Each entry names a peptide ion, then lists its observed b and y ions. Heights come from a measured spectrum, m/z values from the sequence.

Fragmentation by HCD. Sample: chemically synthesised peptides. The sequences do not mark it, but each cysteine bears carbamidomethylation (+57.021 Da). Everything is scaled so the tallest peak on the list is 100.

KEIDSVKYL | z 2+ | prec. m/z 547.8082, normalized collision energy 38
-----
132.102 = 16.8 y1
258.145 = 33.4 b2
295.165 = 100.0 y2
371.229 = 35.9 b3
423.260 = 57.1 y3
482.261 = 13.4 b8^2+
486.256 = 37.0 b4
522.329 = 2.6 y4
573.288 = 29.4 b5
672.356 = 86.8 b6
724.388 = 10.4 y6
800.451 = 34.6 b7
837.472 = 9.3 y7
963.515 = 2.0 b8
966.514 = 8.1 y8
-----

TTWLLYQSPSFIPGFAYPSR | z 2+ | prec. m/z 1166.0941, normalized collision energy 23
-----
359.204 = 26.0 y3
502.266 = 12.6 b4
522.267 = 11.0 y4
593.304 = 4.8 y5
615.350 = 18.9 b5
778.413 = 15.2 b6
894.447 = 100.0 y8
906.472 = 15.7 b7
915.465 = 3.2 y16^2+
972.007 = 4.1 y17^2+
993.504 = 30.4 b8
1007.531 = 9.3 y9
1065.046 = 4.2 y18^2+
1324.657 = 4.7 b11
1338.684 = 51.6 y12
1425.716 = 30.2 y13
1437.741 = 25.6 b12
1553.775 = 9.2 y14
-----

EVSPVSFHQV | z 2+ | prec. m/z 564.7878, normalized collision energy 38
-----
118.086 = 3.5 y1
229.118 = 62.6 b2
246.145 = 24.9 y2
316.150 = 2.5 b3
383.204 = 100.0 y3
407.216 = 22.8 y7^2+
530.272 = 17.8 y4
599.304 = 22.8 b6
617.304 = 85.6 y5
716.373 = 43.4 y6
813.425 = 34.7 y7
883.431 = 2.4 b8
900.457 = 22.9 y8
-----